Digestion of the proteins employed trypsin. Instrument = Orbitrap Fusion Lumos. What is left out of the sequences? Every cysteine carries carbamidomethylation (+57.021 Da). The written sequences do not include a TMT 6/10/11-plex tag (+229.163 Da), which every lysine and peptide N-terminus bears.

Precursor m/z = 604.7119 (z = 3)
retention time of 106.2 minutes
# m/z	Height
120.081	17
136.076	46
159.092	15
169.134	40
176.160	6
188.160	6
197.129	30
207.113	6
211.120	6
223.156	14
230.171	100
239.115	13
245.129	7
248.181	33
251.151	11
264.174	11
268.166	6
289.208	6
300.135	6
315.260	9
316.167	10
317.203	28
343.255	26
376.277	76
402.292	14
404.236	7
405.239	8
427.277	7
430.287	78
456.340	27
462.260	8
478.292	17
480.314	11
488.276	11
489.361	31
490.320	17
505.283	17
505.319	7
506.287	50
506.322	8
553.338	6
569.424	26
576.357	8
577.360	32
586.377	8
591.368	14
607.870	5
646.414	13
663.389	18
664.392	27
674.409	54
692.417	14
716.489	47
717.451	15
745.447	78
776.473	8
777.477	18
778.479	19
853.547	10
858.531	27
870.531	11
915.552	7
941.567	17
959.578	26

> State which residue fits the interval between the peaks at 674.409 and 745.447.
The match is alanine (A): gap 71.038, residue mass 71.037.

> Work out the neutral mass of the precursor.
It is 1811.114 Da, since (m/z − 1.00728) × 3 gives that value.

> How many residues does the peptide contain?
The peptide has 12 residues.

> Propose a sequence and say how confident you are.
* SLPFALTHLNLK (0.99)

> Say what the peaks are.
120.081 = imm(F) | 230.171 = intact tag | 289.208 = a1 | 316.167 = internal PFA | 317.203 = b1 | 376.277 = y1 | 402.292 = a2 | 427.277 = y5++ | 430.287 = b2 | 489.361 = y2 | 586.377 = y3-NH3 | 646.414 = a4 | 674.409 = b4 | 716.489 = y4 | 717.451 = a5 | 745.447 = b5 | 853.547 = y5 | 858.531 = b6 | 941.567 = b7-H2O | 959.578 = b7
Another precursor seems to contribute: LIIWDSYTTNK, charge 3, m/z 604.68; its peaks: 456.340 = b2 | 490.320 = y2 | 569.424 = b3 | 591.368 = y3 | 692.417 = y4 | 870.531 = b5